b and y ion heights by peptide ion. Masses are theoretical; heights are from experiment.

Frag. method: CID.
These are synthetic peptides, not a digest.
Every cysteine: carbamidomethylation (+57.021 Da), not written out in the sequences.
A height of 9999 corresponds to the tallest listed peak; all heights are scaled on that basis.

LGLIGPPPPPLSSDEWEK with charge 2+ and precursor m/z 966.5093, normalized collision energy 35
284.197[100] [b3]; 397.281[100] [b4]
454.302[200] [b5]; 462.235[100] [y3]
551.355[300] [b6]; 591.277[300] [y4]
594.283[300] [y10(2+)]; 642.809[1999] [y11(2+)]
648.408[200] [b7]; 691.335[1999] [y12(2+)]
706.304[100] [y5]; 739.862[9999] [y13(2+)]
745.461[300] [b8]; 768.372[4199] [y14(2+)]
793.336[300] [y6]; 824.914[1200] [y15(2+)]
842.513[100] [b9]; 880.368[200] [y7]
881.457[500] [y16(2+)]; 909.967[100] [y17(2+)]
1052.650[100] [b11]; 1090.505[300] [y9]
1139.682[200] [b12]; 1187.558[700] [y10]
1226.714[100] [b13]; 1284.611[1300] [y11]
1341.741[200] [b14]; 1381.663[1899] [y12]
1470.784[200] [b15]; 1478.716[2300] [y13]
1535.738[1800] [y14]; 1785.906[200] [b17]

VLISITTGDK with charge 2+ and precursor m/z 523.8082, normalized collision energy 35
213.160[3501] [b2]; 262.140[100] [y2]
319.161[500] [y3]; 326.244[1200] [b3]
413.276[2600] [b4]; 417.732[3501] [y8(2+)]
420.209[600] [y4]; 474.274[400] [y9(2+)]
627.408[200] [b6]; 634.341[3601] [y6]
721.373[6098] [y7]; 834.457[9999] [y8]
900.504[300] [b9]; 947.541[300] [y9]

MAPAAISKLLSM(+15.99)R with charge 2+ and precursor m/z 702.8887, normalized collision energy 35
300.138[120] [b3]; 371.175[241] [b4]
409.186[482] [y3]; 442.212[723] [b5]
517.805[361] [y9(2+)]; 522.270[843] [y4]
553.324[361] [y10(2+)]; 555.296[843] [b6]
601.850[9999] [y11(2+)]; 635.354[1205] [y5]
637.368[843] [y12(2+)]; 642.328[361] [b7]
763.449[843] [y6]; 770.423[120] [b8]
850.482[2651] [y7]; 883.507[602] [b9]
963.566[1326] [y8]; 996.591[602] [b10]
1034.603[482] [y9]; 1105.640[241] [y10]
1202.693[482] [y11]; 1230.658[120] [b12]

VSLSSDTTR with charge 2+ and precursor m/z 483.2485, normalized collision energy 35
175.119[300] [y1]; 187.108[1100] [b2]
276.167[200] [y2]; 300.192[300] [b3]
377.214[400] [y3]; 387.224[1200] [b4]
390.198[2099] [y7(2+)]; 433.714[500] [y8(2+)]
474.256[9999] [b5]; 492.241[800] [y4]
579.273[2099] [y5]; 589.283[700] [b6]
666.305[4399] [y6]; 690.330[200] [b7]
779.389[3798] [y7]; 791.378[200] [b8]
866.421[900] [y8]

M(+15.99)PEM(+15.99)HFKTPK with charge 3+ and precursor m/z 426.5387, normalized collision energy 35
310.692[1053] [y5(2+)]; 329.620[526] [b5(2+)]
345.213[1053] [y3]; 374.138[1053] [b3]
403.154[526] [b6(2+)]; 452.739[3156] [y7(2+)]
473.308[1053] [y4]; 517.725[3156] [b8(2+)]
566.252[9999] [b9(2+)]; 620.377[526] [y5]
658.232[526] [b5]

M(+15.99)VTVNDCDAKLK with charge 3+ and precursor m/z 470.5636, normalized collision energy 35
230.168[222] [y4(2+)]; 247.111[1333] [b2]
348.159[444] [b3]; 367.697[1111] [y6(2+)]
388.292[222] [y3]; 425.210[1111] [y7(2+)]
459.329[1555] [y4]; 482.232[1999] [y8(2+)]
531.766[2221] [y9(2+)]; 574.356[444] [y5]
582.290[9999] [y10(2+)]; 631.824[1111] [y11(2+)]
632.289[1555] [b11(2+)]

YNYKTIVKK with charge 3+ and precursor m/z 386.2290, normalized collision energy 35
147.113[800] [y1]; 187.642[400] [y3(2+)]
244.184[300] [y4(2+)]; 275.208[400] [y2]
278.114[1600] [b2]; 285.140[800] [b4(2+)]
294.708[600] [y5(2+)]; 335.663[400] [b5(2+)]
358.755[700] [y6(2+)]; 374.276[9999] [y3]
392.205[200] [b6(2+)]; 440.287[4599] [y7(2+)]
441.177[2300] [b3]; 441.740[200] [b7(2+)]
487.360[700] [y4]; 497.308[4299] [y8(2+)]
505.787[400] [b8(2+)]; 569.272[300] [b4]
588.408[600] [y5]; 670.320[400] [b5]

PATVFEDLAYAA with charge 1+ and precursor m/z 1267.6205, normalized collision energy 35
516.282[100] [b5]; 645.324[500] [b6]
760.351[500] [b7]; 873.435[1400] [b8]
899.415[200] [y8]; 944.472[3501] [b9]
1107.536[7201] [b10]; 1178.573[9999] [b11]

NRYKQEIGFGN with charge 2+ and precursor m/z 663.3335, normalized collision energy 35
190.082[300] [y2]; 271.151[1899] [b2]
337.151[1400] [y3]; 345.688[100] [b5(2+)]
394.172[2199] [y4]; 410.209[600] [b6(2+)]
434.215[1500] [b3]; 466.751[1899] [b7(2+)]
495.262[800] [b8(2+)]; 507.256[2300] [y5]
562.310[5097] [b4]; 568.796[5800] [b9(2+)]
597.307[3200] [b10(2+)]; 606.312[3701] [y10(2+)]
636.299[1800] [y6]; 690.368[2900] [b5]
764.357[1000] [y7]; 819.411[4699] [b6]
892.452[600] [y8]; 932.495[9999] [b7]
989.516[2400] [b8]; 1055.516[700] [y9]
1136.585[500] [b9]

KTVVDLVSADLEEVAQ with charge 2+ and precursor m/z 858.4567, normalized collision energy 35
317.182[400] [y3]; 329.218[200] [b3]
428.287[600] [b4]; 446.225[600] [y4]
457.271[100] [b9(2+)]; 543.314[1000] [b5]
571.327[200] [b11(2+)]; 575.267[500] [y5]
635.848[100] [b12(2+)]; 656.398[2300] [b6]
688.351[900] [y6]; 700.369[3100] [b13(2+)]
749.904[2700] [b14(2+)]; 755.466[9999] [b7]
785.422[5600] [b15(2+)]; 803.378[2600] [y7]
842.498[1899] [b8]; 874.415[300] [y8]
913.535[3300] [b9]; 961.447[6298] [y9]
1028.562[1400] [b10]; 1060.516[1700] [y10]
1141.646[1400] [b11]; 1173.600[400] [y11]
1270.689[1500] [b12]; 1288.627[700] [y12]
1387.695[300] [y13]; 1399.731[1300] [b13]
1498.800[4099] [b14]; 1569.837[2600] [b15]

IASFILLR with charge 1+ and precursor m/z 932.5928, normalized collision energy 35
272.160[323] [b3]; 288.203[3547] [y2]
401.287[5483] [y3]; 419.229[6772] [b4]
514.371[6772] [y4]; 532.313[9999] [b5]
645.397[2903] [b6]; 661.440[1936] [y5]
748.472[1290] [y6]; 758.481[1290] [b7]
819.509[2258] [y7]